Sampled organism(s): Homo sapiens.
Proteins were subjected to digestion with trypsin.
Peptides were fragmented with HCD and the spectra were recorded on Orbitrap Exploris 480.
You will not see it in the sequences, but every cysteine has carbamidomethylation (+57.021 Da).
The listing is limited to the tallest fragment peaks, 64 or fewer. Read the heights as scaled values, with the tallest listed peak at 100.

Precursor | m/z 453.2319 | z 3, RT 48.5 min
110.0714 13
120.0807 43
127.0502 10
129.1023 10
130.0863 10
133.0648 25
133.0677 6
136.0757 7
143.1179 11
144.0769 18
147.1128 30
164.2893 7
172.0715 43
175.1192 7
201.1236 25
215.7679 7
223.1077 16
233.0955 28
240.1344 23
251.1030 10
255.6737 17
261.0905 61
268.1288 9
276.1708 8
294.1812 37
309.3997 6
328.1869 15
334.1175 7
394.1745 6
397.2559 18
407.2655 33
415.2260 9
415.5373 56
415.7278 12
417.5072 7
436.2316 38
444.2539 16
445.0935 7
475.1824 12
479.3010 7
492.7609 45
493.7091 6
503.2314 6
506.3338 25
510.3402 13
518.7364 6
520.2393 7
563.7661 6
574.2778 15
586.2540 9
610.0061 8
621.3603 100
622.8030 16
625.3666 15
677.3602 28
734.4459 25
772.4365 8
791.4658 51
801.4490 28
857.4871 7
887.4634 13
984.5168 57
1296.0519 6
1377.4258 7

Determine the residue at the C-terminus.
Lysine, written K.

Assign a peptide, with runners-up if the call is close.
{"IPM(diox)PDFDLHLK": 0.90}

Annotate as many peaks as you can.
imm. H	110.0714
imm. F	120.0807
y(1)-H2O	129.1023
y(1)-NH3	130.0863
y(1)	147.1128
y(4)++	255.6737
y(3)	397.2559
y(10)+++	415.5373
int. PDFD	475.1824
y(8)++	492.7609
y(4)	510.3402
y(9)++	574.2778
b(5)	586.2540
y(10)++	622.8030
y(5)	625.3666
y(6)	772.4365
y(7)	887.4634
y(8)	984.5168